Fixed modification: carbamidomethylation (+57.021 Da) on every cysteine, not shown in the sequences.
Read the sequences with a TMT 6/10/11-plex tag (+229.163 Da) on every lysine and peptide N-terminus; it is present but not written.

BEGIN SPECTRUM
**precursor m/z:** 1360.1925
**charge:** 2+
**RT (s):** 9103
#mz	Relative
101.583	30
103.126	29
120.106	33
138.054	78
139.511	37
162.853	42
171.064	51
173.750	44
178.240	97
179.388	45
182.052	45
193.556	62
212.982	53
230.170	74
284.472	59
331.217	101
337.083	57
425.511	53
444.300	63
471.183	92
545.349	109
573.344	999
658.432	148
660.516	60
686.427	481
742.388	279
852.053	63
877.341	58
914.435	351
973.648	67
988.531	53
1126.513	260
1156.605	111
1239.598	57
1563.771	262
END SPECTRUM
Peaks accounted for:
mz,ion
742.388,y(6)
914.435,y(8) +GD
1126.513,y(10) +PD
1239.598,y(11) +I
1563.771,y(14) +PNI
331.217,b(1) +T
444.300,b(2) +L
573.344,b(3) +E
686.427,b(4) +I
1156.605,b(9)
545.349,a(3)
658.432,a(4)
471.183,int. PGNSD
230.170,whole tag
Candidate: TLEIPGNSDPNIIPDGDFSSFVR
Reliability: 0.90
Molecular formula: C118[13C]4H188N29[15N]O40
Monoisotopic mass: 2718.3704 Da
Explained intensity: 75%
Bonds covered: 9 of 22
Order not shown by the fragments: P5-D9, P10-I12, P14-D15, G16-D17, F18-R23

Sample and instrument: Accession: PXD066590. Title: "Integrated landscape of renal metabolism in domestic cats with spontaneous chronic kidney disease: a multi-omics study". The biological source of the sample is Felis catus. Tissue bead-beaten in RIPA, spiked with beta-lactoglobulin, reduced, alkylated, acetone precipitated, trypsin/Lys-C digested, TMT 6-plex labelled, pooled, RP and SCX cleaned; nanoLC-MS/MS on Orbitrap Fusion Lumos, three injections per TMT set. Experimental condition: material: kidney cortex. Proteolysis: trypsin. Measured on Orbitrap Fusion Lumos.